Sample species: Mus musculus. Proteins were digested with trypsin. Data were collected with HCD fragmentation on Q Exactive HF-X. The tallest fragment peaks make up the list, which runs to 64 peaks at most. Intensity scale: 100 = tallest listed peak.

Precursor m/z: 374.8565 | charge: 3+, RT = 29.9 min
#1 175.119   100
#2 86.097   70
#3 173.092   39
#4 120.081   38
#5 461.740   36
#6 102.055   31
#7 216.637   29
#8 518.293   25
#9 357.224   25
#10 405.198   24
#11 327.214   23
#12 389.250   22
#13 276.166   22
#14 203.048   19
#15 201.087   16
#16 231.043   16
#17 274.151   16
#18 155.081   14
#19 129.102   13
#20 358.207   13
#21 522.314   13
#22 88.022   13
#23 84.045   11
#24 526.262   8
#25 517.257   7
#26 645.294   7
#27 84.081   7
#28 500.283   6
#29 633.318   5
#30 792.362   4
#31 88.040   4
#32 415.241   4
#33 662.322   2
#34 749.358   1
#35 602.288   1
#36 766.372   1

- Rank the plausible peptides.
  AELFDDTRR (very high, 99%)

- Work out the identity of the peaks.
  175.119 → y1
86.097 → imm(L/I)
173.092 → a2
120.081 → imm(F)
461.740 → y7(2+)
102.055 → imm(E)
216.637 → y3(2+)
405.198 → y6(2+)
201.087 → b2
274.151 → y4(2+)
84.045 → imm(E-H2O)
526.262 → y8(2+)
517.257 → y8-H2O(2+)
645.294 → y5-NH3
792.362 → y6-NH3
88.040 → imm(D)
415.241 → y3-NH3
662.322 → y5

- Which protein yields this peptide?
  Transcription termination factor 2 (Ttf2, Q5NC05), residues 957 to 965.

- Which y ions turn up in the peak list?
  y1, y3, y4, y5, y6, y7 and y8.